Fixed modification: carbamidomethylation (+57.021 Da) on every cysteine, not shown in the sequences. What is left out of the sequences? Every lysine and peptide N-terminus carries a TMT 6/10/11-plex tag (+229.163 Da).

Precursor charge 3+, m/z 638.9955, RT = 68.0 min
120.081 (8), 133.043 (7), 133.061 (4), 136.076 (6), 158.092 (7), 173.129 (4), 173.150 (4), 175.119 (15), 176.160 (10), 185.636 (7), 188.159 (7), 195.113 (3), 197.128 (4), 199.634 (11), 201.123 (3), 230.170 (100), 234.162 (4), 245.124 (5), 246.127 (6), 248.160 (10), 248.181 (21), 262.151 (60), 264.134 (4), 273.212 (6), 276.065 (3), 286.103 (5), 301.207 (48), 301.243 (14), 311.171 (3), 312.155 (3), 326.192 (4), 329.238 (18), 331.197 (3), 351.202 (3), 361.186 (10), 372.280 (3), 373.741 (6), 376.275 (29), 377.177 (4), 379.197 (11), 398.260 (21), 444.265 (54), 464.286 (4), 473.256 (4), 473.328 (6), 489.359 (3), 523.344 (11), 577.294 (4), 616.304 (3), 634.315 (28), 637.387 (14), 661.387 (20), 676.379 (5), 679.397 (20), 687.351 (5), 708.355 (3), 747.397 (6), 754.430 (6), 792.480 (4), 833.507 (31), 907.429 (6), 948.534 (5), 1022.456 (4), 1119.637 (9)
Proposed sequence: APPPSLTDCIGTVDSR
Chance of being right: 99%
Calculated monoisotopic mass: 1913.9720 Da | Mass error: -3.8 ppm | Intensity explained: 50% | Organism: Mus musculus
Peaks accounted for: 133.043: imm C(cam), 158.092: y1-NH3, 175.119: y1, 230.170: whole tag, 245.124: y2-NH3, 262.151: y2, 273.212: a1, 301.207: b1, 377.177: y3, 379.197: int(PPPS), 398.260: b2, 577.294: y5, 616.304: y6-H2O, 634.315: y6, 661.387: b5-H2O, 679.397: b5, 747.397: y7, 792.480: b6, 907.429: y8, 1022.456: y9

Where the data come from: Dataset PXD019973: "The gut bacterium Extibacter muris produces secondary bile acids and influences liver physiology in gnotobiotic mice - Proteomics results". Organism: Mus musculus. Mice were colonized from birth with the minimal microbiota Oligo-MM with or without Extibacter muris and fed a low-fat or high-fat diet for eight weeks. Liver proteomes were measured by TMT-labelled untargeted proteomics to assess the effect of E. muris colonization. The sample: material: liver. Digestion was done with trypsin. Acquisition was done on Q Exactive HF.